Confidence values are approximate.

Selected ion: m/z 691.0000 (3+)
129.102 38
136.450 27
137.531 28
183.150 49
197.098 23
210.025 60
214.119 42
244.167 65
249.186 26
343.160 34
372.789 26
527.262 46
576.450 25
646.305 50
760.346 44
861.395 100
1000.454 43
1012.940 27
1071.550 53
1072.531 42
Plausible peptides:
  VNEEEKEAAPLTNGESEPK (prob. 90%)
Modifications: none; Molecular formula: C86H139N23O36; Precursor mass error: +1.4 ppm; Cleavages seen: 7 of 18; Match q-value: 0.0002; Observed mass: 2069.978 Da; Residues whose order the peaks leave open: V1-N2, E4-A9, P10-L11, G14-E17, P18-K19
Peaks accounted for:
129.102 → y1-H2O
214.119 → b2
244.167 → y2
343.160 → b3
527.262 → y10-H2O++
646.305 → y6
760.346 → y7
861.395 → y8
1000.454 → b9
1071.550 → y10

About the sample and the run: For digestion, trypsin was used. Fragment spectra were generated by HCD and measured on Q Exactive.